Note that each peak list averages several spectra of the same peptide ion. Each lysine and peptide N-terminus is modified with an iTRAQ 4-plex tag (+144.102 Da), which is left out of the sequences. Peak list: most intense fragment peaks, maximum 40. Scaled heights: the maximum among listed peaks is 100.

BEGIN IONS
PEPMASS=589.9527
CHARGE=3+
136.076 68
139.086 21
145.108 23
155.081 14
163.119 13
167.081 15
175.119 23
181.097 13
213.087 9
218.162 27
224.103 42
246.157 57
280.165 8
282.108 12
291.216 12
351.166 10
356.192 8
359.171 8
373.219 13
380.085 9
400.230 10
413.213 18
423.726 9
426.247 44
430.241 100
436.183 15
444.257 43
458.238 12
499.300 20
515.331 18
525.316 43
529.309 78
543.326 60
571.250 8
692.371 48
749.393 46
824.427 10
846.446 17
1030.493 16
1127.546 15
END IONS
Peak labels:
175.119,y1 +R
373.219,y3 +PT
430.241,y4 +G
529.309,y5 +V
692.371,y6 +Y
749.393,y7 +G
846.446,y8 +P
423.726,y8(2+)
246.157,b1 +T
444.257,b3 +PT
543.326,b4 +V
356.192,y3-NH3
413.213,y4-NH3
458.238,y9-H3PO4(2+)
1030.493,y10-H3PO4
1127.546,y11-H3PO4
426.247,b3-H2O
525.316,b4-H2O
824.427,b7-H3PO4
218.162,a1
515.331,a4
155.081,int. PG
213.087,int. PD
380.085,int. PDS(ph)
136.076,immonium Y
145.108,whole tag
Interpretation: TPTVPDS(ph)PGYVGPTR [near certain]
Molecular formula: C72[13C]3H119N19[15N]O27P
Matched intensity: 80%
Protein match: Protein MTSS 2 (Mtss2, Q6P9S0)
Position in protein: 558-572
Organism: Mus musculus
Order not shown by the fragments: P2-T3, P5-S7, P13-T14

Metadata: Species: Mus musculus. The data were collected using HCD fragmentation.